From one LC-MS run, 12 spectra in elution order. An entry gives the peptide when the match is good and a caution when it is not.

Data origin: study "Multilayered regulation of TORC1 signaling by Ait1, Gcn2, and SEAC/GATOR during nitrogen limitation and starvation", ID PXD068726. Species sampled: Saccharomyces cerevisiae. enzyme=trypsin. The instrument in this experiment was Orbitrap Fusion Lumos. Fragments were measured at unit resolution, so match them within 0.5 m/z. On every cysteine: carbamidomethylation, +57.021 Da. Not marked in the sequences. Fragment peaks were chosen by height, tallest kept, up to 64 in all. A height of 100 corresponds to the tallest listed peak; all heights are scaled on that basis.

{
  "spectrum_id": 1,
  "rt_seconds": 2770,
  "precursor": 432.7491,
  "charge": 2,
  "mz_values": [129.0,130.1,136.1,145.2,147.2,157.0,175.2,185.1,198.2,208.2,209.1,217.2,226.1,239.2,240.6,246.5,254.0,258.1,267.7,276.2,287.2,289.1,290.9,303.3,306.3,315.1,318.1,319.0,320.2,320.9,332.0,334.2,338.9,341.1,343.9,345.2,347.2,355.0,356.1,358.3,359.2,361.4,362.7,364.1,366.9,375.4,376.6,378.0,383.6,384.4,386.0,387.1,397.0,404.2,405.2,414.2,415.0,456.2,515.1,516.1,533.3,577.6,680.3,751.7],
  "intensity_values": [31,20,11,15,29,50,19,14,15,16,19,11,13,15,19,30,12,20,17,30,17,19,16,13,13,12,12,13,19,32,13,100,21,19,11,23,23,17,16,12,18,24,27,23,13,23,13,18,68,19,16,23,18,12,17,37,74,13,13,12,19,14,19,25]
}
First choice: LAFKEEK
How sure: strong
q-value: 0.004 | Observed mass: 863.484 Da
Marked peaks: 129.0 is y1-H2O | 147.2 is y1 | 157.0 is a2 | 185.1 is b2 | 276.2 is y2 | 405.2 is y3 | 533.3 is y4 | 680.3 is y5

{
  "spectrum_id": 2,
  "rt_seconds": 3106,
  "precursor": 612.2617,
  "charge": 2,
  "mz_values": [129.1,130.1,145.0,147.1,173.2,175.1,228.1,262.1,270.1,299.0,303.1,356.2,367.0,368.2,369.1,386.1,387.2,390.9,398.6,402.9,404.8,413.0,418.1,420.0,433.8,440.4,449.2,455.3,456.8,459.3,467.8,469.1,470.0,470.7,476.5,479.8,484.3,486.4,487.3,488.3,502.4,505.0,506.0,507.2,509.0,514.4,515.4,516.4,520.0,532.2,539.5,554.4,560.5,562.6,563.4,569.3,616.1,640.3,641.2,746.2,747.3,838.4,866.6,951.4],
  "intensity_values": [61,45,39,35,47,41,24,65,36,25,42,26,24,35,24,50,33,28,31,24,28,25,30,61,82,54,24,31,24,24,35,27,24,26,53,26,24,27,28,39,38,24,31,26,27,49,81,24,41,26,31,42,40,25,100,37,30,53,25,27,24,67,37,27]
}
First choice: SSIS(ph)EAEHQR
How sure: strong
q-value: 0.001 | Observed mass: 1222.509 Da
Marked peaks: 147.1 is a2 | 175.1 is y1 or b2 | 303.1 is y2 | 440.4 is y3 | 476.5 is b9-H3PO4²⁺ or y8-H3PO4²⁺ | 520.0 is y9-H3PO4²⁺ | 563.4 is prec-H3PO4²⁺ | 569.3 is y4 | 640.3 is y5 | 641.2 is y5 M+1 | 838.4 is y7-H3PO4 | 951.4 is b9-H3PO4 or y8-H3PO4

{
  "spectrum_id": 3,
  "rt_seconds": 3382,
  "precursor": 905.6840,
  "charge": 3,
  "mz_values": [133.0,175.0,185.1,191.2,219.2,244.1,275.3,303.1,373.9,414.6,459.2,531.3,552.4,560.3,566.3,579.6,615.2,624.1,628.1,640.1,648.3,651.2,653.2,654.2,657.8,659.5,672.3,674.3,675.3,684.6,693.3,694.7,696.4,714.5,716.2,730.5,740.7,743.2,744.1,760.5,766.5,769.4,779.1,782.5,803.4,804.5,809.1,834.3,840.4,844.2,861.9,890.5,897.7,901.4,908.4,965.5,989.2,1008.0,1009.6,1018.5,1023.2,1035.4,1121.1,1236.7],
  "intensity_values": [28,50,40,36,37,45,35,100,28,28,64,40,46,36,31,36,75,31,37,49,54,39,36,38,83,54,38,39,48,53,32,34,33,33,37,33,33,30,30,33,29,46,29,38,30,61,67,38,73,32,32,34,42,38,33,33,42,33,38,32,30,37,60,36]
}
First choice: MSACNSNENNENDDSDDENTGVQR
How sure: strong
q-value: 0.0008 | Observed mass: 2714.030 Da
Marked peaks: 175.0 is y1 | 303.1 is y2 | 459.2 is y4 | 560.3 is y5 | 651.2 is b6 | 674.3 is y6 | 740.7 is b13²⁺ | 803.4 is y7

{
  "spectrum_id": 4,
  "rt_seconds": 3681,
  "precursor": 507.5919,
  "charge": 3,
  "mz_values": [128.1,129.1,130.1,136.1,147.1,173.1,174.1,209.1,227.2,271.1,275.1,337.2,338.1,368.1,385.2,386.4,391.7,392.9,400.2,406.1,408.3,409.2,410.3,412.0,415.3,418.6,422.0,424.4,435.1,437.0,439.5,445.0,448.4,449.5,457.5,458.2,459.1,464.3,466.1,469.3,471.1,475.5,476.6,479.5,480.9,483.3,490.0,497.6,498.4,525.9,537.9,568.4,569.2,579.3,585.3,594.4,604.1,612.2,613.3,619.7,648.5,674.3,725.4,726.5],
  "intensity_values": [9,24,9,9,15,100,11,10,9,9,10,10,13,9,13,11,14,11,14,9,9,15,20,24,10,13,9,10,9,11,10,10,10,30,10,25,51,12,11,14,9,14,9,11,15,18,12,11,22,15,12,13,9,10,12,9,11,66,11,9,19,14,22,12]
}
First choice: S(ph)ISNSNLLEAHKK
How sure: weak
Runners-up: SISNS(ph)NLLEAHKK (very weak); SIS(ph)NSNLLEAHKK (very weak)
Observed mass: 1519.754 Da
Marked peaks for the leading candidate: 147.1 is y1 | 275.1 is y2 | 368.1 is b3 | 459.1 is b12³⁺ | 471.1 is b5-H3PO4 or b9-H3PO4²⁺ | 483.3 is y4 | 612.2 is y5 | 613.3 is y5 M+1 | 725.4 is y6 | 726.5 is y6 M+1

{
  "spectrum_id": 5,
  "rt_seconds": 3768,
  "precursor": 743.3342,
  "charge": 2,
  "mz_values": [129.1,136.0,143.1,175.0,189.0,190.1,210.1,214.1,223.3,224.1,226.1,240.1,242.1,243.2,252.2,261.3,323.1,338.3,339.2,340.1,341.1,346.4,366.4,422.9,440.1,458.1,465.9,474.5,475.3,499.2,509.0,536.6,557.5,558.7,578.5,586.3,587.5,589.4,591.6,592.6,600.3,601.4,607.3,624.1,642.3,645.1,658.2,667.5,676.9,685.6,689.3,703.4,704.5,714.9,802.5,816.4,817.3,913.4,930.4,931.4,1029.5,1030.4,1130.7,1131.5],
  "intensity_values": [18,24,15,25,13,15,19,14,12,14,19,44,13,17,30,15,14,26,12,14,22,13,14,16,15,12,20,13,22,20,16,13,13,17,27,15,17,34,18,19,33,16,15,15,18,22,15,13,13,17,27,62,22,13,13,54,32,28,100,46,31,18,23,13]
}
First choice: STS(ph)TVNLNNHYR
How sure: moderate
Runners-up: STST(ph)VNLNNHYR (very weak)
Observed mass: 1484.654 Da
Marked peaks for the leading candidate: 136.0 is imm. Y | 175.0 is y1 | 189.0 is b2 | 338.3 is y2 | 465.9 is y7²⁺ | 475.3 is y3 | 589.4 is y4 | 600.3 is y10-H3PO4²⁺ | 703.4 is y5 | 704.5 is y5 M+1 | 816.4 is y6 | 817.3 is y6 M+1 | 913.4 is b9-H3PO4 or y7-NH3 | 930.4 is y7 | 931.4 is y7 M+1 | 1029.5 is y8 | 1030.4 is y8 M+1 | 1130.7 is y9

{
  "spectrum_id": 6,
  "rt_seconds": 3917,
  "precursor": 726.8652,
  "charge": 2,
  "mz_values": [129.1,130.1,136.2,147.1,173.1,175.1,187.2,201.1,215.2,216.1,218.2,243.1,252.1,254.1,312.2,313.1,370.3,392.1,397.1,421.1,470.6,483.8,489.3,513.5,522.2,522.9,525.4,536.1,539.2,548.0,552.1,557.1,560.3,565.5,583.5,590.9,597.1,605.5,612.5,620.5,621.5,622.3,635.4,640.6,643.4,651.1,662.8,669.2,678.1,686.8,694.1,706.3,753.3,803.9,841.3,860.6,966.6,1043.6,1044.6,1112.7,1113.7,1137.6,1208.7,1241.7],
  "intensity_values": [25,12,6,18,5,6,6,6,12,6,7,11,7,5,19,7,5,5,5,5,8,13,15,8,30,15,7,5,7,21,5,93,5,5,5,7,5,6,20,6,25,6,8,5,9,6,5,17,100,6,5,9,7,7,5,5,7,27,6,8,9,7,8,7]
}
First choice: IES(ph)PSTRLPSSAK
How sure: very strong
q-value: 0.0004 | Observed mass: 1451.716 Da
Marked peaks: 129.1 is y1-H2O | 147.1 is y1 | 201.1 is y2-NH3 | 215.2 is a2 | 218.2 is y2 | 243.1 is b2 | 312.2 is b3-H3PO4 | 489.3 is y5 | 513.5 is y10-H2O²⁺ | 522.2 is y10²⁺ | 557.1 is y11-H3PO4²⁺ | 621.5 is y12-H3PO4²⁺ | 678.1 is prec-H3PO4²⁺ | 753.3 is b7-H3PO4 | 841.3 is y8-H2O | 1043.6 is y10 | 1112.7 is y11-H3PO4 | 1137.6 is b11-H3PO4 | 1208.7 is b12-H3PO4 | 1241.7 is y12-H3PO4

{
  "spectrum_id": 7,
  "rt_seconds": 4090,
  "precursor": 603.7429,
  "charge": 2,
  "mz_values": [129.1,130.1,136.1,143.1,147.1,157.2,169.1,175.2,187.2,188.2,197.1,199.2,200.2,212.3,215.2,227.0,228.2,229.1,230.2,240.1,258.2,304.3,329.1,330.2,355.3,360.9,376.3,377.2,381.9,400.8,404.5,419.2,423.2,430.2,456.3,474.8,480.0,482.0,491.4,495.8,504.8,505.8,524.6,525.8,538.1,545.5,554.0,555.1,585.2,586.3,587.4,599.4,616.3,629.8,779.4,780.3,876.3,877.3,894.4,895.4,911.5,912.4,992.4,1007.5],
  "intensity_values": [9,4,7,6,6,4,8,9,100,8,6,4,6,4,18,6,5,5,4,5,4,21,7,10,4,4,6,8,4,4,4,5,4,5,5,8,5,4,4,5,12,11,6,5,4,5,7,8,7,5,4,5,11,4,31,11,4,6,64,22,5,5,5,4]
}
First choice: TLDYS(ph)QDER
How sure: very strong
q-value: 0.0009 | Observed mass: 1205.471 Da
Marked peaks: 136.1 is imm. Y | 157.2 is y1-H2O | 175.2 is y1 | 187.2 is a2 | 197.1 is b2-H2O | 215.2 is b2 | 304.3 is y2 | 330.2 is b3 | 419.2 is y3 | 616.3 is y5-H3PO4 | 779.4 is y6-H3PO4 | 780.3 is y6-H3PO4 M+1 | 877.3 is y6 | 894.4 is y7-H3PO4 | 895.4 is y7-H3PO4 M+1 | 992.4 is y7 | 1007.5 is y8-H3PO4

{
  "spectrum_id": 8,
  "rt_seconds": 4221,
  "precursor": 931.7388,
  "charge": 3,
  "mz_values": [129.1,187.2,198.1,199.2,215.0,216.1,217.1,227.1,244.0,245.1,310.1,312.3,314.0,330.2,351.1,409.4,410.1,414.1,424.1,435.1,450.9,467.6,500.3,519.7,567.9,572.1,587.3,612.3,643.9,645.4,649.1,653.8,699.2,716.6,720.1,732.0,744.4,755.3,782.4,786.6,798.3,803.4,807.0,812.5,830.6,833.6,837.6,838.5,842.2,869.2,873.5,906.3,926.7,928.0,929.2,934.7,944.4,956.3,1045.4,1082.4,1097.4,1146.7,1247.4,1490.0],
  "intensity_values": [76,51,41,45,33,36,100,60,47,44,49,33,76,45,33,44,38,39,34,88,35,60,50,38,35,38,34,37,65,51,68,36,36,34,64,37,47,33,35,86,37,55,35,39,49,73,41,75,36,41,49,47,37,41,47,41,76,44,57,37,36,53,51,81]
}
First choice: none found
Observed mass: 2792.195 Da

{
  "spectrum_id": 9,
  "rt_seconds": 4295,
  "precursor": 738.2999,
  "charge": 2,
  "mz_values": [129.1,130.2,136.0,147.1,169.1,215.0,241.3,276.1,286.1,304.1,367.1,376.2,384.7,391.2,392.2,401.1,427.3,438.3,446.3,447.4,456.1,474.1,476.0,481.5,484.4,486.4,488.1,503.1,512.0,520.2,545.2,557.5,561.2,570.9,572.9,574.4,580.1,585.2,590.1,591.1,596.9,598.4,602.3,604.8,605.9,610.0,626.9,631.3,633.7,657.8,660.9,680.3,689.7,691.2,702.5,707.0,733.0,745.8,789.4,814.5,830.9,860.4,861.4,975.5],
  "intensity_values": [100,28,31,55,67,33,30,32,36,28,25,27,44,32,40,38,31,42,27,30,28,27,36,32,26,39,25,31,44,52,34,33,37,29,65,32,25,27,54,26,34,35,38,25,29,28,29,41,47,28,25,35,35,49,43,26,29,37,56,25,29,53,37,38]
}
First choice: VDTSDAS(ph)LSEDEK
How sure: moderate
Runners-up: VDTSDASLS(ph)EDEK (very weak); VDTS(ph)DASLSEDEK (very weak)
Observed mass: 1474.585 Da
Marked peaks for the leading candidate: 129.1 is y1-H2O | 147.1 is y1 | 215.0 is b2 | 276.1 is y2 | 391.2 is y3 | 520.2 is y4 | 631.3 is y11²⁺ | 689.7 is prec-H3PO4²⁺ | 789.4 is y7-H3PO4 | 860.4 is y8-H3PO4 | 861.4 is y8-H3PO4 M+1 | 975.5 is y9-H3PO4

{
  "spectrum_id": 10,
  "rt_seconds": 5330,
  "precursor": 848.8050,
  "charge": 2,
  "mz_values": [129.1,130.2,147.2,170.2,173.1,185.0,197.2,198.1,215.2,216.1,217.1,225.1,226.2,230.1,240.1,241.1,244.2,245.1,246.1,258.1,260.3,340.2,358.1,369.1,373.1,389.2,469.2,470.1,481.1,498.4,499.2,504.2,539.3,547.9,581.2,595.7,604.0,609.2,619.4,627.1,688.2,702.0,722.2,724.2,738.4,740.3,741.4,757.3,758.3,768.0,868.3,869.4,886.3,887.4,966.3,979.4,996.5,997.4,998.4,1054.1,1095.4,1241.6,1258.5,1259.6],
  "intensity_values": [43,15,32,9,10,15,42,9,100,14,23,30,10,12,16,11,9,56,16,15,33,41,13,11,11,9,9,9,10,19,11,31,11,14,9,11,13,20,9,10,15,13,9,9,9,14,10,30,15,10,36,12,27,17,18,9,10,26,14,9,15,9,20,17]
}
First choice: EIDEQES(ph)S(ph)DDELK
How sure: very strong
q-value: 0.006 | Observed mass: 1695.595 Da
Marked peaks: 129.1 is y1-H2O | 147.2 is y1 | 215.2 is a2 | 225.1 is b2-H2O | 260.3 is y2 | 340.2 is b3-H2O | 358.1 is b3 | 389.2 is y3 | 469.2 is b4-H2O | 504.2 is y4 | 619.4 is y5 | 688.2 is y6-H3PO4 | 1095.4 is b9-H3PO4 | 1241.6 is y10-H3PO4

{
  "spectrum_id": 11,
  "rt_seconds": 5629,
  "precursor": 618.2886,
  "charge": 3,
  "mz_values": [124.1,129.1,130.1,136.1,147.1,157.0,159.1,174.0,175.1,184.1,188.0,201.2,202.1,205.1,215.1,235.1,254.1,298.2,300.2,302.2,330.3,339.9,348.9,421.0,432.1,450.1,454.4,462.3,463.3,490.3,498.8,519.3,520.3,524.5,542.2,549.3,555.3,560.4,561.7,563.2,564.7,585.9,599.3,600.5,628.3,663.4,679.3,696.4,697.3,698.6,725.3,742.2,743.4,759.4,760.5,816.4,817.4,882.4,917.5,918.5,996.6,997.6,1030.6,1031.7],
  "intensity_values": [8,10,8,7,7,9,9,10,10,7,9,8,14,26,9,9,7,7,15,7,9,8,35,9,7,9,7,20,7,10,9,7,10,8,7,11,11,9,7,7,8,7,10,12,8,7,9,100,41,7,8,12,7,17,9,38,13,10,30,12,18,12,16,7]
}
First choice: NSNNS(ph)FLNSVPHSVTR
How sure: strong
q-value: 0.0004 | Observed mass: 1851.844 Da
Marked peaks: 174.0 is a2 | 175.1 is y1 | 184.1 is b2-H2O | 202.1 is b2 | 298.2 is b3-H2O | 300.2 is y5²⁺ | 348.9 is y6²⁺ | 462.3 is y4 | 463.3 is y4 M+1 | 498.8 is y9²⁺ | 555.3 is y10²⁺ | 599.3 is y5 | 663.4 is y12-H3PO4²⁺ | 679.3 is y6-NH3 | 696.4 is y6 | 697.3 is y6 M+1 | 759.4 is b7-H3PO4 | 760.5 is b7-H3PO4 M+1 | 882.4 is y8 | 996.6 is y9 | 997.6 is y9 M+1

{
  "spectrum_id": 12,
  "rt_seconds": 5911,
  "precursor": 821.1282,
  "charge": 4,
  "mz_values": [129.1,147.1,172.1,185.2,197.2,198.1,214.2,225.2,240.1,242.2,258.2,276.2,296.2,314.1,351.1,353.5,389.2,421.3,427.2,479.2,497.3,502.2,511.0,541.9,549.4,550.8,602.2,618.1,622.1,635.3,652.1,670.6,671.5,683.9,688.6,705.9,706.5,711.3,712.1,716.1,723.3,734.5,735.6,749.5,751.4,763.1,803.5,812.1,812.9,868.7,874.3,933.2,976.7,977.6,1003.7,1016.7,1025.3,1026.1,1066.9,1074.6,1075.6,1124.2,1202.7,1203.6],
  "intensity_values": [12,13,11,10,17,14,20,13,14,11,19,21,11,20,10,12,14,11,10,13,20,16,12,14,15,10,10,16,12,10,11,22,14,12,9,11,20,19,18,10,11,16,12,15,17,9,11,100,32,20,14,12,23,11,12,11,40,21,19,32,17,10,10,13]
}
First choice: QLGNTS(ph)SVANT(ph)PSEIPDAHKAEQEDIIEK
How sure: very weak
Runners-up: QLGNTSS(ph)VANT(ph)PSEIPDAHKAEQEDIIEK (very weak); QLGNTS(ph)S(ph)VANTPSEIPDAHKAEQEDIIEK (very weak); QLGNT(ph)SSVANT(ph)PSEIPDAHKAEQEDIIEK (very weak)
Observed mass: 3280.484 Da
Marked peaks for the leading candidate: 129.1 is y1-H2O | 147.1 is y1 | 214.2 is a2 | 225.2 is b2-NH3 | 242.2 is b2 | 276.2 is y2 | 389.2 is y3 | 497.3 is b5-NH3 | 502.2 is y4 or y8²⁺ | 541.9 is y14³⁺ | 683.9 is y18³⁺ | 751.4 is b7-NH3 | 812.1 is y14²⁺ | 868.7 is y15²⁺ | 933.2 is y16²⁺ | 976.7 is y17²⁺ | 1003.7 is y8 | 1025.3 is y18²⁺ | 1074.6 is y9 | 1075.6 is y9 M+1 | 1202.7 is y10